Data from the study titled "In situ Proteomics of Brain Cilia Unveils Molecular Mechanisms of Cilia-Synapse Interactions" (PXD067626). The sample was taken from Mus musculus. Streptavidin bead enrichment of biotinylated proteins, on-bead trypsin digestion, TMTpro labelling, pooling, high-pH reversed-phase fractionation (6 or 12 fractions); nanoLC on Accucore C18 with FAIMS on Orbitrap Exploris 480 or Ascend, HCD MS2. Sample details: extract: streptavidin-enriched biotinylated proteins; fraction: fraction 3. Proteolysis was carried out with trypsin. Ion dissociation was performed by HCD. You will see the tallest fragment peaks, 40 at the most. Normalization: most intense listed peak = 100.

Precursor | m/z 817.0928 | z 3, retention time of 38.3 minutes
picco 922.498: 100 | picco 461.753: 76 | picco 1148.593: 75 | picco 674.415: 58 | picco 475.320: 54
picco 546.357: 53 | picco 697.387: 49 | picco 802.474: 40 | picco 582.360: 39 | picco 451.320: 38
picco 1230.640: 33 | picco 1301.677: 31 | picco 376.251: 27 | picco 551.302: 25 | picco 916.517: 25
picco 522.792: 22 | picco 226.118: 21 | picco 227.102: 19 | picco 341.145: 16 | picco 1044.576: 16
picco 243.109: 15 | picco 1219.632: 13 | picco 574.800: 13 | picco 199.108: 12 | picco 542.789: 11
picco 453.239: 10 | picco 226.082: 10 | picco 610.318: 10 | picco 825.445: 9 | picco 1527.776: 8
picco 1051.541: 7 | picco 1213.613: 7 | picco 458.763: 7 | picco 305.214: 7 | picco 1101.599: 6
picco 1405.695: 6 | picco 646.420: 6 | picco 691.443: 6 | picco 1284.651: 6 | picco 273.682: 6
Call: [TMTpro]-AVAQQNQGEAPEPQDMK[TMTpro]
Match confidence: 99%
PTMs: a TMTpro tag on the N-terminus and a TMTpro tag on K17; Formula: C91[13C]14H171N25[15N]4O35S; Monoisotopic mass: 2448.2564 Da; Intensity explained: 91%; From protein: Cytoplasmic dynein 1 heavy chain 1 (Dync1h1, Q9JHU4); Location: 488-504; Species: Mus musculus; Cleavage: one end was not made by the enzyme
Matched peaks: y1 +K[TMTpro] (451.320) | y2 +M (582.360) | y3 +D (697.387) | y4 +Q (825.445) | y5 +P (922.498) | y5^2 (461.753) | y6 +E (1051.541) | y7 +P (1148.593) | y7^2 (574.800) | y8 +A (1219.632) | y8^2 (610.318) | y10 +GE (1405.695) | b1 +[TMTpro]-A (376.251) | b2 +V (475.320) | b3 +A (546.357) | b4 +Q (674.415) | b5 +Q (802.474) | b6 +N (916.517) | b7 +Q (1044.576) | b8 +G (1101.599) | b9 +E (1230.640) | b10 +A (1301.677) | b12 +PE (1527.776) | y5-17^2 (453.239) | b9-17 (1213.613) | b10-17 (1284.651) | a4 (646.420) | internal-PE-28 (199.108) | internal-PQ (226.118) | internal-PE (227.102) | internal-QN (243.109) | internal-PQD (341.145) | cleaved tag (305.214)